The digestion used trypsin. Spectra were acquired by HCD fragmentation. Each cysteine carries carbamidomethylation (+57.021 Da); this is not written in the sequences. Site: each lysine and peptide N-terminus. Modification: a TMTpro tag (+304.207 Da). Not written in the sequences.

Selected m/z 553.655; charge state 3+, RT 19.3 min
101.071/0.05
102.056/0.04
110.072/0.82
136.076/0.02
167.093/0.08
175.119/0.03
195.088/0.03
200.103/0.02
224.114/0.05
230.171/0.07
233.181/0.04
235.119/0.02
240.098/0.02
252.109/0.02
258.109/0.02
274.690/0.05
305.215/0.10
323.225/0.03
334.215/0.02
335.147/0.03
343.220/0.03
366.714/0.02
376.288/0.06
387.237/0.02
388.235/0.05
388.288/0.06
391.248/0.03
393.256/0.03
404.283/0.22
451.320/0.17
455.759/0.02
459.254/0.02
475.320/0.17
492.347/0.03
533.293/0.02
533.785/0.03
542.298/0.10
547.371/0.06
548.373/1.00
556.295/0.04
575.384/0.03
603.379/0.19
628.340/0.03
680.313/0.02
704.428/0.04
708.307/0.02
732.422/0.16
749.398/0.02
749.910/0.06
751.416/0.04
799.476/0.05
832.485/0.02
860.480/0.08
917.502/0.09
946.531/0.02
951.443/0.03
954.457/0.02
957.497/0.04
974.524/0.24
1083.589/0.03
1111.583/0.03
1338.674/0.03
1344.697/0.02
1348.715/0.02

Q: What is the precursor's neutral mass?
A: It is 1657.943 Da, since (m/z − 1.00728) × 3 gives that value.

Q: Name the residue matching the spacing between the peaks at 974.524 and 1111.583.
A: Subtraction gives 137.059, which matches the residue mass of histidine (H) (137.059).

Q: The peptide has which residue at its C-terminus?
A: K = lysine.

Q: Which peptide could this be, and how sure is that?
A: {"VAQEQGGHPK": "99%"}

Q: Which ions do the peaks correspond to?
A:
m/z 101.071: Imm-Q
m/z 102.056: Imm-E
m/z 110.072: Imm-H
m/z 167.093: internal-GH-CO
m/z 195.088: internal-GH
m/z 200.103: internal-AQ
m/z 235.119: internal-HP
m/z 240.098: internal-QE-H2O
m/z 252.109: internal-GGH
m/z 258.109: internal-QE
m/z 274.690: y2++
m/z 305.215: tag ion
m/z 343.220: y3++
m/z 376.288: a1
m/z 404.283: b1
m/z 451.320: y1
m/z 455.759: y6-NH3++
m/z 475.320: b2
m/z 548.373: y2
m/z 556.295: b8++
m/z 575.384: a3
m/z 603.379: b3
m/z 628.340: y9++
m/z 704.428: a4
m/z 732.422: b4
m/z 799.476: y5
m/z 832.485: a5
m/z 860.480: b5
m/z 917.502: b6
m/z 946.531: a7
m/z 957.497: b7-NH3
m/z 974.524: b7
m/z 1083.589: a8
m/z 1111.583: b8

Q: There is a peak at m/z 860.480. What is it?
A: m/z 860.480 is labelled b5, which refers to the first 5 residues (VAQEQ), charge 1+.

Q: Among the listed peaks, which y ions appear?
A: y1, y2, y3, y5 and y9.